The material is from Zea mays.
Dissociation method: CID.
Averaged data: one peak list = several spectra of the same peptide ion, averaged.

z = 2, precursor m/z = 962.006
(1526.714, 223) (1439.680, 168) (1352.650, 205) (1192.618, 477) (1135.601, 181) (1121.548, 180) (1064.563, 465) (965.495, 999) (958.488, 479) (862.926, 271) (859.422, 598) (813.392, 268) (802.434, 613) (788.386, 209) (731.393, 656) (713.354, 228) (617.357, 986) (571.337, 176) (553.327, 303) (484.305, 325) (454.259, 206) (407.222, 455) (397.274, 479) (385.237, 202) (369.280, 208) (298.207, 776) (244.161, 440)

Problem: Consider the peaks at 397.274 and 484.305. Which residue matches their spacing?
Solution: The peaks are 87.031 apart, matching serine (S) with residue mass 87.032.

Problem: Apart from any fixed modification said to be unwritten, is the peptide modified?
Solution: Yes, it has carbamidomethylation on C7.

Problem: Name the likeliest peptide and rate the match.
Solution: VVVVSSC[Carbamidomethyl]GAVYANPIYPK
Confidence in the match: 99%

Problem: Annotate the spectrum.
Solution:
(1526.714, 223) [y(14)] (1439.680, 168) [y(13)] (1352.650, 205) [y(12)] (1192.618, 477) [none] (1135.601, 181) [y(10)] (1121.548, 180) [b(11)] (1064.563, 465) [y(9)] (965.495, 999) [y(8)] (958.488, 479) [b(10)] (862.926, 271) [y(16)++] (859.422, 598) [b(9)] (813.392, 268) [y(15)++] (802.434, 613) [y(7)] (788.386, 209) [b(8)] (731.393, 656) [none] (713.354, 228) [b(7)-H2O] (617.357, 986) [y(5)] (571.337, 176) [b(6)] (553.327, 303) [b(6)-H2O] (484.305, 325) [b(5)] (454.259, 206) [none] (407.222, 455) [y(3)] (397.274, 479) [b(4)] (385.237, 202) [internal VVVS] (369.280, 208) [a(4)] (298.207, 776) [b(3)] (244.161, 440) [y(2)]

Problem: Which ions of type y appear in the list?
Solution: y2, y3, y5, y7, y8, y9, y10, y12, y13, y14, y15 and y16.